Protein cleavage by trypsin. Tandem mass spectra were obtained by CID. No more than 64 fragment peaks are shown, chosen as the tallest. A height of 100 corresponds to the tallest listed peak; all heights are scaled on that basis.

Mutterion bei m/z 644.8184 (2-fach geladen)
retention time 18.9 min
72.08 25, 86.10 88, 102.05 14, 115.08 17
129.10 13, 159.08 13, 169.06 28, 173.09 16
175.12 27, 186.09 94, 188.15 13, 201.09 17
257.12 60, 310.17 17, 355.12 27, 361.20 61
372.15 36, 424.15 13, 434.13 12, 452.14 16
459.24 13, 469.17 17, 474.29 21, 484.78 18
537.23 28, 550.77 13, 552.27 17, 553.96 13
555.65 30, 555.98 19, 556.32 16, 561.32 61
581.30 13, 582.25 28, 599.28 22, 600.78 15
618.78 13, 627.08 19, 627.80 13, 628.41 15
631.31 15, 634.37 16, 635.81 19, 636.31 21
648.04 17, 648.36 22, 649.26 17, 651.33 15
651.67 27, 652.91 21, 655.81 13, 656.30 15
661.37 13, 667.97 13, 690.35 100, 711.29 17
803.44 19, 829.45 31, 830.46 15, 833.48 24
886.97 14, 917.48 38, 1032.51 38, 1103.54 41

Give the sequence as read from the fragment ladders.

For the precursor at m/z 644.8184 in charge state 2+, the neutral mass is 1287.622 Da.

Start at 19.018 (water plus a proton) and follow the y series from the C-terminus:
y1 175.12: +156.10 = R
y2 361.20: +186.08 = W
y3 474.29: +113.09 = L/I
y4 561.32: +87.03 = S
y5 690.35: +129.03 = E
y6 803.44: +113.09 = L/I
y7 917.48: +114.04 = N
y8 1032.51: +115.03 = D
y9 1103.54: +71.03 = A
Going from the last y ion to the whole peptide (MH+): 185.09 = a mass that would fit A + N, or G + Q

Reading from the N-terminal end, the b series starts at a proton (1.007):
b2 186.09: +185.08 = a mass that would fit A + N, or G + Q
b3 257.12: +71.03 = A
b4 372.15: +115.03 = D
b6 599.28: +227.13 = a mass that would fit A + R, or L/I + N, or Q + V

Together the steps give [185.08 Da]ADNLESLWR, with each open stretch written as its mass. Mass does not tell L from I, so L stands for either.

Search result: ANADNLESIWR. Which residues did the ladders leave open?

The gap of 185.08 is AN, calculated 185.080.
Its calculated mass is 1287.621 Da, and the precursor gives 1287.622.

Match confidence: 0.99
Annotated peaks:
* 175.12 = y1 +R
* 361.20 = y2 +W
* 474.29 = y3 +I
* 561.32 = y4 +S
* 690.35 = y5 +E
* 803.44 = y6 +L
* 917.48 = y7 +N
* 459.24 = y7²⁺
* 1032.51 = y8 +D
* 1103.54 = y9 +A
* 552.27 = y9²⁺
* 186.09 = b2 +AN
* 257.12 = b3 +A
* 372.15 = b4 +D
* 599.28 = b6 +NL
* 600.78 = y10-NH3²⁺
* 169.06 = b2-NH3
* 355.12 = b4-NH3
* 469.17 = b5-NH3
* 582.25 = b6-NH3
* 711.29 = b7-NH3
* 635.81 = parent-H2O²⁺
* 636.31 = parent-NH3²⁺
* 86.10 = Imm-L/I
* 102.05 = Imm-E